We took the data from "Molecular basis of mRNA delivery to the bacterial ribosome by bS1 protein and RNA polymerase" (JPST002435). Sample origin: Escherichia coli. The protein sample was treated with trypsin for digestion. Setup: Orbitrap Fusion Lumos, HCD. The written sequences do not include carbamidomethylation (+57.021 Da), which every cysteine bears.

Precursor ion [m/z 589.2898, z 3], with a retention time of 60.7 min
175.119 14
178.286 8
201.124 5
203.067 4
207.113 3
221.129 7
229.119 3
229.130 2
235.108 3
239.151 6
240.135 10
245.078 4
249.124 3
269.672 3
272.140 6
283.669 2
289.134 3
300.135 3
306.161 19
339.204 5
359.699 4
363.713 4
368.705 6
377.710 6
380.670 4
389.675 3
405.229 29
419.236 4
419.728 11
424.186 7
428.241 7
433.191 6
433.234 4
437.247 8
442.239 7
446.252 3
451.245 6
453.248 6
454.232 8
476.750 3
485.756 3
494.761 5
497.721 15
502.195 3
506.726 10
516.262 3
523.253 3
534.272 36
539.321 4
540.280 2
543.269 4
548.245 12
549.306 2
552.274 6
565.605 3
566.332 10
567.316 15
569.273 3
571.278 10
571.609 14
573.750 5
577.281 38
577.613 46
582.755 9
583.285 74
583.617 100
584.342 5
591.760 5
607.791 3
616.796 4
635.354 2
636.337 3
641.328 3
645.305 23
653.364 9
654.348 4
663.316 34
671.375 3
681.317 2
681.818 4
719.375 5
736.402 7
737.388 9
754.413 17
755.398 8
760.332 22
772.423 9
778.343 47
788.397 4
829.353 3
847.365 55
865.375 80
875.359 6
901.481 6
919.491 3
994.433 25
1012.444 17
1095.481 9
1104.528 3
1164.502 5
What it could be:
1) QKVDLST[Dehydrated]FSDEEVMR (prob. 0.65)
2) QKVDLSTFS[Dehydrated]DEEVMR (prob. 0.25)
The site of the modification is ambiguous.
Protein match: DNA-directed RNA polymerase subunit beta (rpoB, P0A8V4)
Neutral mass: 1764.848 Da
Fragment matches under the best match:
m/z 175.119: y(1)
m/z 306.161: y(2)
m/z 405.229: y(3)
m/z 534.272: y(4)
m/z 663.316: y(5)
m/z 778.343: y(6)
m/z 389.675: y(6)++
m/z 865.375: y(7)
m/z 433.191: y(7)++
m/z 1012.444: y(8)
m/z 506.726: y(8)++
m/z 1095.481: y(9)
m/z 548.245: y(9)++
m/z 591.760: y(10)++
m/z 584.342: b(5)
m/z 671.375: b(6)
m/z 754.413: b(7)
m/z 377.710: b(7)++
m/z 901.481: b(8)
m/z 451.245: b(8)++
m/z 494.761: b(9)++
m/z 552.274: b(10)++
m/z 616.796: b(11)++
m/z 681.317: b(12)++
m/z 289.134: y(2)-NH3
m/z 516.262: y(4)-H2O
m/z 645.305: y(5)-H2O
m/z 760.332: y(6)-H2O
m/z 380.670: y(6)-H2O++
m/z 847.365: y(7)-H2O
m/z 424.186: y(7)-H2O++
m/z 994.433: y(8)-H2O
m/z 497.721: y(8)-H2O++
m/z 1164.502: y(10)-H2O
m/z 582.755: y(10)-H2O++
m/z 239.151: b(2)-H2O
m/z 240.135: b(2)-NH3
m/z 339.204: b(3)-NH3
m/z 453.248: b(4)-H2O
m/z 454.232: b(4)-NH3
m/z 566.332: b(5)-H2O
m/z 567.316: b(5)-NH3
m/z 283.669: b(5)-H2O++
m/z 653.364: b(6)-H2O
m/z 654.348: b(6)-NH3
m/z 736.402: b(7)-H2O
m/z 737.388: b(7)-NH3
m/z 368.705: b(7)-H2O++
m/z 442.239: b(8)-H2O++
m/z 485.756: b(9)-H2O++
m/z 543.269: b(10)-H2O++
m/z 607.791: b(11)-H2O++
m/z 583.285: prec-H2O+++
m/z 583.617: prec-NH3+++
m/z 201.124: internal LS
m/z 203.067: internal SD
m/z 207.113: internal FS-CO
m/z 229.119: internal DL
m/z 235.108: internal FS
m/z 245.078: internal DE